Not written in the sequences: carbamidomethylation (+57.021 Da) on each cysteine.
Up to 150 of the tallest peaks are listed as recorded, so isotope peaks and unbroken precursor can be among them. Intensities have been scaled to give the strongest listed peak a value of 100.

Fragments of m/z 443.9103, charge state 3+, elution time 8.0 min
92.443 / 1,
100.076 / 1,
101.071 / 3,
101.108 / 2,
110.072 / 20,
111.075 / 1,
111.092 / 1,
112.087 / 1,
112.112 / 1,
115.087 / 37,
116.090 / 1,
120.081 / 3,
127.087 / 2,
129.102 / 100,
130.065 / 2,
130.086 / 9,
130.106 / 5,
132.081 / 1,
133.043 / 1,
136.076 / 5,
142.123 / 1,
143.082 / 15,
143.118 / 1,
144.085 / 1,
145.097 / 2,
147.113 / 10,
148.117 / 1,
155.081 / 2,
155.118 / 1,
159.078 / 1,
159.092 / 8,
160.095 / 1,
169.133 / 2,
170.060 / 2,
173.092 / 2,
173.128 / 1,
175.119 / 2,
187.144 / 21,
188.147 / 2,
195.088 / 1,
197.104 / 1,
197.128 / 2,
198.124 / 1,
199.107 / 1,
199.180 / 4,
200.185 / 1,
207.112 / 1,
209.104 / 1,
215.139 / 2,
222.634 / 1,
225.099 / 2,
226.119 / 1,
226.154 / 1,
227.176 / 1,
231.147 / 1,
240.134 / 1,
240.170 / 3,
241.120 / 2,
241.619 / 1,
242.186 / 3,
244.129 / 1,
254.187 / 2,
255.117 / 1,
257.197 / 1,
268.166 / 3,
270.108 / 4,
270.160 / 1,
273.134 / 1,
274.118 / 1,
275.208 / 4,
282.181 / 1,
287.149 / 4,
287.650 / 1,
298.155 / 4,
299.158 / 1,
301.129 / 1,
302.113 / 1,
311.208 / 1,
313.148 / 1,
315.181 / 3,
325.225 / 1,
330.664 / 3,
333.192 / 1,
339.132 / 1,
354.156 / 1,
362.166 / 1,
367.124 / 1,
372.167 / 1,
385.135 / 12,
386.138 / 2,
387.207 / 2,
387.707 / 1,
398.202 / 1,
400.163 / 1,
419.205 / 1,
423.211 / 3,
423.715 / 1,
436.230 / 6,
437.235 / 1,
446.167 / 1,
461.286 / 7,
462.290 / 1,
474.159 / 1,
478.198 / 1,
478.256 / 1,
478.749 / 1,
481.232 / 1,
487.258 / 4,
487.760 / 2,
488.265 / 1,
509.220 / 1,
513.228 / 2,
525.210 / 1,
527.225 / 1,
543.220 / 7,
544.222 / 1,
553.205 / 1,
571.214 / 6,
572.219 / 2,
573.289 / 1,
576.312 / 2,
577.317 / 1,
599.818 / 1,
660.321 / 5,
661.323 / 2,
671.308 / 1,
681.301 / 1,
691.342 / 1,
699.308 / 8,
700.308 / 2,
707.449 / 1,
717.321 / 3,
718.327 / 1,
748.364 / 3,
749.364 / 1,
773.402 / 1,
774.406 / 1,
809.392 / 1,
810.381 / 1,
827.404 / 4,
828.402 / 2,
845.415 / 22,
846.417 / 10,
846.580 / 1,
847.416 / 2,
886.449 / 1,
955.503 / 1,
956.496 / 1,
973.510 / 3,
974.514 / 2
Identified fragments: {"147.113": "y(1) +K", "275.208": "y(2) +K", "461.286": "y(3) +W", "231.147": "y(3)++", "576.312": "y(4) +D", "691.342": "y(5) +D", "748.364": "y(6) +G", "845.415": "y(7) +P", "423.211": "y(7)++", "973.510": "y(8) +K", "487.258": "y(8)++", "143.082": "b(2) +AA", "244.129": "b(3) +T", "129.102": "y(1)-H2O", "130.086": "y(1)-NH3", "257.197": "y(2)-H2O", "222.634": "y(3)-NH3++", "827.404": "y(7)-H2O", "955.503": "y(8)-H2O", "478.256": "y(8)-H2O++", "478.749": "y(8)-NH3++", "226.119": "b(3)-H2O", "115.087": "a(2)", "270.108": "internal PGD", "385.135": "internal PGDD", "398.202": "internal KPGD", "474.159": "internal GDDW", "571.214": "internal PGDDW", "699.308": "internal PGDDWK", "101.108": "imm. K", "159.092": "imm. W", "116.090": "a(2) 13C", "130.106": "y(1)-H2O 13C", "144.085": "b(2) 13C", "148.117": "y(1) 13C", "160.095": "imm. W 13C", "386.138": "internal PGDD 13C", "423.715": "y(7)++ 13C", "462.290": "y(3) 13C", "487.760": "y(8)++ 13C", "488.265": "y(8)++ 13C2", "572.219": "internal PGDDW 13C", "577.317": "y(4) 13C", "700.308": "internal PGDDWK 13C", "749.364": "y(6) 13C", "828.402": "y(7)-H2O 13C", "846.417": "y(7) 13C", "847.416": "y(7) 13C2", "974.514": "y(8) 13C"}
Call: AATIKPGDDWKK
Est. probability: 99%
Precursor error: +0.2 ppm
Explained intensity: 63%
Bonds covered: 10 of 11
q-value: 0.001
Protein's organism: Mus musculus
Termini: one end was not made by the enzyme
Residues whose order the peaks leave open: none

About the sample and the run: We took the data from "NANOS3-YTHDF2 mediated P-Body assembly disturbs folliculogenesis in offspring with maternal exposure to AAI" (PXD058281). This one is from Mus musculus. Sample conditions: extract: DDX6 immunoprecipitation. The digest was prepared with trypsin. The spectra come from Q Exactive HF, and fragmentation was by HCD.